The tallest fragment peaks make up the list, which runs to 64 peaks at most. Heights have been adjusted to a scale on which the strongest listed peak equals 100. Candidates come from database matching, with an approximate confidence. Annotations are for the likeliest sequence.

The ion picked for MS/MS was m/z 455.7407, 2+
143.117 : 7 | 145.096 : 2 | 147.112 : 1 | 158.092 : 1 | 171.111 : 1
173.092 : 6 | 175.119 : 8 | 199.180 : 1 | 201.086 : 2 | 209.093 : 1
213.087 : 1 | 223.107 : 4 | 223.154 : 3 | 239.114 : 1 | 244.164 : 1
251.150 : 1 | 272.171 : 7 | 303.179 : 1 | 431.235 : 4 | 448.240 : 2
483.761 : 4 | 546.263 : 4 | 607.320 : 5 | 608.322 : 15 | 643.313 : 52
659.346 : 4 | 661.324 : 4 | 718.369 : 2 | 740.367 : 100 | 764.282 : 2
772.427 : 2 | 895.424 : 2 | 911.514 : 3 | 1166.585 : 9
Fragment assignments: 740.367 [y6], 643.313 [y5], 175.119 [y1], 143.117 [a2], 431.235 [y3], 546.263 [y4], 158.092 [y1-NH3], 171.111 [b2], 213.087 [internal PD], 303.179 [y2]
Call: GIPPDQQR (confidence 99%)
PTMs: none; Molecular formula: C38H63N13O13; Calculated mass: 909.4668 Da; Explained intensity: 68%; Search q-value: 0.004; Neutral mass: 909.467 Da; Order not shown by the fragments: G1-I2

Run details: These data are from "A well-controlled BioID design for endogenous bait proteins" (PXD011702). Taxon: Homo sapiens. Peptides were generated by digestion with trypsin. The experiment used Q Exactive as its mass spectrometer. Fragment peaks have been charge-reduced to 1+ wherever their charge could be determined.